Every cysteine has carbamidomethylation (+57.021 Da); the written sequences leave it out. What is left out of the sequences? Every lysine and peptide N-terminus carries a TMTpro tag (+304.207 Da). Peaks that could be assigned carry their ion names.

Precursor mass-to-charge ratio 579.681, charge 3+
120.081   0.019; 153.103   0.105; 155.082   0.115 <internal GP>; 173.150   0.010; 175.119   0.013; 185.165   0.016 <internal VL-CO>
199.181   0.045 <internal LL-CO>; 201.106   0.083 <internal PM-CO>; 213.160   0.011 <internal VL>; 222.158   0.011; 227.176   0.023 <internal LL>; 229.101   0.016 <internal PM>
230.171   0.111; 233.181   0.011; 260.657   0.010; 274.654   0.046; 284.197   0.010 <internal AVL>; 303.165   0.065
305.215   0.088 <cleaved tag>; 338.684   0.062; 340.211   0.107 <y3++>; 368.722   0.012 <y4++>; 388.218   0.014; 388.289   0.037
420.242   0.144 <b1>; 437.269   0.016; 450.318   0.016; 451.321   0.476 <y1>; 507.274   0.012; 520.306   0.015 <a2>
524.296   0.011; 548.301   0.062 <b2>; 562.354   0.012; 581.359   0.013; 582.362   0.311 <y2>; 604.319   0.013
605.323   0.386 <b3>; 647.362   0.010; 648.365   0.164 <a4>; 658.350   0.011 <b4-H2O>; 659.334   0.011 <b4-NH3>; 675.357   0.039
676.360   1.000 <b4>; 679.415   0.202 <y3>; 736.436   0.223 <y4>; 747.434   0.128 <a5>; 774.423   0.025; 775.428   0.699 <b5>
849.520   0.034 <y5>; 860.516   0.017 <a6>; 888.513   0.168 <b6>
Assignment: DQGAVLLGPMK (99%)
Modifications: only the fixed ones; Chemical formula: C65[13C]14H135N15[15N]4O21S; Calculated mass: 1736.0152 Da; Share of listed intensity explained: 87%; Bond coverage: 10 of 10; Species: Rattus norvegicus

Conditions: Sample from Rattus norvegicus. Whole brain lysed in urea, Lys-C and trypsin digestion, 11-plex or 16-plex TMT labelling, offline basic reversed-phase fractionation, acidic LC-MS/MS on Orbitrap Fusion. Protease for the digest: trypsin. The peptide ions were fragmented by HCD; the mass spectrometer was Orbitrap Fusion.